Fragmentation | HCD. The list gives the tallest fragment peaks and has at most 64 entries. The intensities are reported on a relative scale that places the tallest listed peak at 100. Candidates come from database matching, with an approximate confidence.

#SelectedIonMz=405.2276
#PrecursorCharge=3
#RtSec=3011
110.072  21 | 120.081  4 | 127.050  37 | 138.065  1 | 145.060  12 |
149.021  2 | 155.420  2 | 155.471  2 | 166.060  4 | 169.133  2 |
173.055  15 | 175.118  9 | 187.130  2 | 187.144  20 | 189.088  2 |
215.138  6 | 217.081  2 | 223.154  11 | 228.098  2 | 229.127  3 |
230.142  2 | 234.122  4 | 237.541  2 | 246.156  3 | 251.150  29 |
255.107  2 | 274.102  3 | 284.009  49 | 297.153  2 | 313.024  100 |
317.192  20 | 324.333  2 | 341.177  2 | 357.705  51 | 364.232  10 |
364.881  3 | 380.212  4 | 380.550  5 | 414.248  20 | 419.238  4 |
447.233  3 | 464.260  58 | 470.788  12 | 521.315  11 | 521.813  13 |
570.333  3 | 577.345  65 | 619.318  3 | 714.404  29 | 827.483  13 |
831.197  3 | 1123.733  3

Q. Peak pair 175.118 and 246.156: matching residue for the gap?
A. The gap amounts to 71.038; the matching residue is alanine (A) at residue mass 71.037.

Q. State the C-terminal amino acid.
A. R = arginine.

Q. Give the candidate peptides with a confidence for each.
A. GDTLLHLFAAR
Confidence: 0.99

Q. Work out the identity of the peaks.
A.
577.345  y5
464.260  y4
357.705  y6^2+
714.404  y6
251.150  internal LH
110.072  Imm-H
317.192  y3
187.144  internal TL-CO
414.248  y7^2+
173.055  b2
827.483  y7
521.813  y9^2+ M+1
145.060  a2
470.788  y8^2+
223.154  internal LH-CO
521.315  y9^2+
364.232  internal LLH
175.118  y1
215.138  internal TL
120.081  Imm-F
619.318  b6-H2O
274.102  b3
229.127  y2-NH3
447.233  y4-NH3
246.156  y2
189.088  internal DT-CO
217.081  internal DT

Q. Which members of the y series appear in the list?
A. y1, y2, y3, y4, y5, y6, y7, y8 and y9.

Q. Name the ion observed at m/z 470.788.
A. The annotation at m/z 470.788 is y8^2+, which stands for the last 8 residues (LLHLFAAR), charge 2+.

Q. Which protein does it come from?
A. NF-kappa-B inhibitor delta (NFKBID, Q8NI38), residues 49 to 59.

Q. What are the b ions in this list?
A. b2 and b3.